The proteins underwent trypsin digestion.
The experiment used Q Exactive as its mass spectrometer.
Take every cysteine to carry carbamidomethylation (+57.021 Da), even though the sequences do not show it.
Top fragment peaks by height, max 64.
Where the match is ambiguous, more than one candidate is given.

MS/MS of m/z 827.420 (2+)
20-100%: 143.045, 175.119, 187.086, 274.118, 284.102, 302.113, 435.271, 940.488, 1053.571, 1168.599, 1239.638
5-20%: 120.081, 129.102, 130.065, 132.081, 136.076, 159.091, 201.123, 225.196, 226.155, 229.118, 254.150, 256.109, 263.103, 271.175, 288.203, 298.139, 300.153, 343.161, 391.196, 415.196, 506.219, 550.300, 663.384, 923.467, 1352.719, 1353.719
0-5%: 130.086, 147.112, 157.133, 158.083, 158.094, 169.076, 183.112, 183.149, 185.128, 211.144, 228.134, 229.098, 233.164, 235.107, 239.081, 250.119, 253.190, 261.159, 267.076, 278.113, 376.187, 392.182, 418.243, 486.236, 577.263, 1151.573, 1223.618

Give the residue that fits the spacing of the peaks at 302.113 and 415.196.
The gap equals 113.083 and corresponds to leucine or isoleucine (L/I), which has a residue mass of 113.084.

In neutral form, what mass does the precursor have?
Subtract 1.00728 from the m/z and multiply the result by 2: 1652.825 Da.

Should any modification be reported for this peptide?
No.

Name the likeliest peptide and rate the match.
DWLADLNYIDFLR (99%)

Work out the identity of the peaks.
175.119 = y(1)+ +R, 288.203 = y(2)+ +L, 435.271 = y(3)+ +F, 550.300 = y(4)+ +D, 663.384 = y(5)+ +I, 940.488 = y(7)+ +NY, 1053.571 = y(8)+ +L, 1168.599 = y(9)+ +D, 1239.638 = y(10)+ +A, 1352.719 = y(11)+ +L, 302.113 = b(2)+ +DW, 415.196 = b(3)+ +L, 486.236 = b(4)+ +A, 158.094 = y(1)-NH3+, 271.175 = y(2)-NH3+, 418.243 = y(3)-NH3+, 923.467 = y(7)-NH3+, 1151.573 = y(9)-NH3+, 284.102 = b(2)-H2O+, 274.118 = a(2)+, 157.133 = internal LA-CO, 185.128 = internal LA, 201.123 = internal DL-CO, 228.134 = internal LN, 229.118 = internal DL, 233.164 = internal FL-CO, 235.107 = internal DF-CO, 250.119 = internal NY-CO, 261.159 = internal FL, 263.103 = internal DF, 278.113 = internal NY, 300.153 = internal LAD, 343.161 = internal DLN, 376.187 = internal IDF, 391.196 = internal LNY, 392.182 = internal YID, 120.081 = immonium F, 136.076 = immonium Y, 159.091 = immonium W, 1353.719 = y(11)+ isotope